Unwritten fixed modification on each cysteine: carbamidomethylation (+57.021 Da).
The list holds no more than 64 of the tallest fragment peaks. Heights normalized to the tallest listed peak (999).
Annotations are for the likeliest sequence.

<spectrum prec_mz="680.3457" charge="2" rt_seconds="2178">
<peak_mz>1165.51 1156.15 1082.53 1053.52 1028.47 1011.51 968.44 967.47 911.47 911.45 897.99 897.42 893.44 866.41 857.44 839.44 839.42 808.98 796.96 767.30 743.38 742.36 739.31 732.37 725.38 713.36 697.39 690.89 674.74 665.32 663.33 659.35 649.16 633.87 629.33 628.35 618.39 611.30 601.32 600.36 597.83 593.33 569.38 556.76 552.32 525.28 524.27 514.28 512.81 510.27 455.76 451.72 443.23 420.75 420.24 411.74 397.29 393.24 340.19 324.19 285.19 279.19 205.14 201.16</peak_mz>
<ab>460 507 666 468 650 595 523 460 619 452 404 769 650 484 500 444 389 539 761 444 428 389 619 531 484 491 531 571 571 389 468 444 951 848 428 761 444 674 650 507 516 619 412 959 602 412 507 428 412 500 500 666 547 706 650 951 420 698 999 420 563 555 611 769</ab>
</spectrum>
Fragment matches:
m/z 279.19: y2
m/z 393.24: y3
m/z 514.28: b5
m/z 618.39: y6
m/z 628.35: b6
m/z 732.37: y7
m/z 742.36: b7
m/z 839.44: b8
m/z 967.47: b10
Proposed peptide: LALSENNPAGNIF
Estimated confidence: highly likely, 90%
Molecular formula: C60H94N16O20
Intensity explained: 13%
Bond coverage: 6 of 12
Order not shown by the fragments: L1-E5, A9-G10, I12-F13

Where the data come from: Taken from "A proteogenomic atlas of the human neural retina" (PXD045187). Sample source (organism): Homo sapiens. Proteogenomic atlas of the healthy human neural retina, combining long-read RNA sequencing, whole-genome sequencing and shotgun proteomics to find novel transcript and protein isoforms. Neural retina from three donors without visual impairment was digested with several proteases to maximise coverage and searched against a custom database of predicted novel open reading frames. Conditions of this sample: material: neural retina; clinical group: healthy (no visual impairment). enzyme=chymotrypsin. Data were collected on timsTOF Pro 2. Fragment tolerance: 0.5 m/z.